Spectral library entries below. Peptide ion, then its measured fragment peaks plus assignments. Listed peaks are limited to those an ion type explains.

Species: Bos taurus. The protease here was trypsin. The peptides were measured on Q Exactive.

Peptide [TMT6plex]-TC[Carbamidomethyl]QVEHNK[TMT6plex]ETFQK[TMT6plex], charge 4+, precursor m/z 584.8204
101.071[5] = imm Q
102.055[10] = imm E
110.072[100] = imm H
120.081[10] = imm F
133.043[12] = imm C(cam)
230.170[98] = intact tag
376.275[48] = y1
487.310[5] = y2-NH3
491.248[5] = b2
492.743[6] = b6++
497.287[6] = y8+++
504.333[19] = y2
580.566[5] = prec-NH3++++
580.815[9] = prec-NH3++++ iso1
619.308[10] = b3
651.400[5] = y3
676.898[10] = y7++
690.379[5] = a4
718.372[7] = b4
745.430[9] = y8++
847.412[10] = b5
Confidence: 99%

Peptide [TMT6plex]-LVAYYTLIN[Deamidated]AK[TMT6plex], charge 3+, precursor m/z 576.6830
136.076[100] = imm Y
187.144[6] = internal TL-CO
215.139[3] = internal TL
230.170[63] = intact tag
247.107[12] = internal YT-H2O
265.118[3] = internal YT
315.259[6] = a1
343.254[17] = b1
376.275[85] = y1
414.329[3] = a2
442.322[21] = b2
447.313[58] = y2
485.364[2] = a3
513.359[54] = b3
544.331[4] = y3-H2O
545.313[6] = y3-NH3
562.340[82] = y3
648.428[7] = a4
675.423[25] = y4
676.423[63] = b4
811.492[4] = a5
839.486[24] = b5
912.540[2] = a6
922.522[28] = b6-H2O
940.533[22] = b6
1035.612[3] = b7-H2O
1053.614[3] = b7
Confidence: 99%

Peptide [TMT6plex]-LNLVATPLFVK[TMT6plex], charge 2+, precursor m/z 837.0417
120.081[51] = imm F
230.170[100] = intact tag
315.259[8] = a1
343.254[13] = b1
376.276[39] = y1
457.297[16] = b2
475.344[7] = y2
542.387[8] = a3
570.382[15] = b3
622.416[7] = y3
669.450[14] = b4
740.487[11] = b5
832.551[16] = y5
841.536[10] = b6
1004.639[7] = y7
1103.702[4] = y8
Confidence: 99%

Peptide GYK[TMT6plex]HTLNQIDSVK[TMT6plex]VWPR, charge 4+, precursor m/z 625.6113
101.071[9] = imm Q
110.072[100] = imm H
136.076[41] = imm Y
159.092[30] = imm W
175.119[12] = y1
193.096[11] = a2
230.170[65] = intact tag
239.114[4] = internal HT
243.109[5] = internal NQ
255.145[7] = y2-NH3
272.172[8] = y2
358.208[5] = b4++
399.727[8] = b5-H2O++
408.732[11] = b5++
465.273[4] = b6++
550.353[6] = a3
550.843[18] = y7++
578.351[18] = b3
608.357[7] = y8++
621.109[8] = prec-H2O++++
621.359[14] = prec-NH3++++
621.606[8] = prec-NH3++++ iso1
659.394[7] = internal DSVK[TMT6plex]
664.898[6] = y9++
728.925[6] = y10++
785.948[14] = y11++
842.491[11] = y12++
893.016[5] = y13++
Confidence: 99%